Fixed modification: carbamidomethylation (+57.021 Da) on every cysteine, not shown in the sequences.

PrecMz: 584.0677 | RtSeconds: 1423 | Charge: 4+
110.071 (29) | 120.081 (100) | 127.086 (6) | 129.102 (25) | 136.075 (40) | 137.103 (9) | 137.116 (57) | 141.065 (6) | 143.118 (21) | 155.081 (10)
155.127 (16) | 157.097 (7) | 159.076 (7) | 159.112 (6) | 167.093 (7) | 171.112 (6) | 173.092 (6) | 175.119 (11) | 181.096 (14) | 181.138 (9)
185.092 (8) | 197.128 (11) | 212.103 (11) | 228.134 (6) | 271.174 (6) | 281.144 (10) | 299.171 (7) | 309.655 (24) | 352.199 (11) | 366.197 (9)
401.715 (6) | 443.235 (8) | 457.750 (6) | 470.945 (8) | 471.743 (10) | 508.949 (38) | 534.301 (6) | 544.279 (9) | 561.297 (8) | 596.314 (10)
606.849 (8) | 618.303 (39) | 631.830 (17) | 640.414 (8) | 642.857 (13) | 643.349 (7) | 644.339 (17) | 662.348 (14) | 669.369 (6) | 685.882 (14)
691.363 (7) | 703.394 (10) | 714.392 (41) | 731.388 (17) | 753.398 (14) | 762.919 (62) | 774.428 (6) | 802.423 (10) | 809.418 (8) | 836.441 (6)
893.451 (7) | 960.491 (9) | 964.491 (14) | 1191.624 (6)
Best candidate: KATPYTFPGGTGQIINKNNRR
Probability: 90%
Modifications: none
Chemical formula: C102H165N33O30
Precursor mass error: +0.7 ppm
Bonds covered: 7 of 20
Protein match: Polypeptide N-acetylgalactosaminyltransferase 1 (GALNT1, Q10472)
Species: Homo sapiens
Measured neutral mass: 2332.242 Da
Fragment matches: [(175.119, "y1"), (606.849, "y10^2+"), (685.882, "y12^2+"), (714.392, "y13^2+"), (762.919, "y14^2+"), (508.949, "y14^3+"), (561.297, "b5"), (662.348, "b6"), (809.418, "b7"), (544.279, "b5-NH3"), (644.339, "b6-H2O"), (212.103, "internal PGG"), (299.171, "internal GQI"), (120.081, "immonium F"), (136.075, "immonium Y")]

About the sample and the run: Taxonomy: Homo sapiens. Recorded for this sample: material: primary proximal tubular epithelial cells; method: SILAC spike-in (heavy reference), Q Exactive. How were the ions fragmented? By HCD.